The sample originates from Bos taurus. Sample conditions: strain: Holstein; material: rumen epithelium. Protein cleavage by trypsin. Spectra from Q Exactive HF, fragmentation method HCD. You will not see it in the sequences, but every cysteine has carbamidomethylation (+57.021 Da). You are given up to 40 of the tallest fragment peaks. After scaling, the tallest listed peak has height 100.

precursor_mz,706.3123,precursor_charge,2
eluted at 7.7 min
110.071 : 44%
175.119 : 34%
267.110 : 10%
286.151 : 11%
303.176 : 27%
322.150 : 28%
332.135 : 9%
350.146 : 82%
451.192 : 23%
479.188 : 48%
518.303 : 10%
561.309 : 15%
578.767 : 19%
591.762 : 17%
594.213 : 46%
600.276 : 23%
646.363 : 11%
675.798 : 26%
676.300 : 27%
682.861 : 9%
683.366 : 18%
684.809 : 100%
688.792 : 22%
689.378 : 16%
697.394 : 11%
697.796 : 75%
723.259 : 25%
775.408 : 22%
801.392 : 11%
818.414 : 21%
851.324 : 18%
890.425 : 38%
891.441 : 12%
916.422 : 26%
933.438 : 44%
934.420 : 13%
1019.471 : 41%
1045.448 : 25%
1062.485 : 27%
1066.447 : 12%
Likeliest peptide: [-17.0265]-QTHEDEETRQR (secure, 99%)
PTMs: cyclisation to pyroglutamate on the N-terminus
Theoretical neutral mass: 1410.6124 Da
Mass error: -1.7 ppm
Intensity explained: 61%
Organism: Bos taurus
Precursor neutral mass: 1410.610 Da
What each peak is: imm. H 110.071, y1 175.119, internal HE 267.110, y2-NH3 286.151, y2 303.176, a3 322.150, b3-H2O 332.135, b3 350.146, a4 451.192, b4 479.188, y9-NH3 2+ 591.762, b5 594.213, y9 2+ 600.276, y5 689.378, parent-NH3 2+ 697.796, b6 723.259, y6-NH3 801.392, y6 818.414, y7-NH3 916.422, y7 933.438, y8-NH3 1045.448, y8 1062.485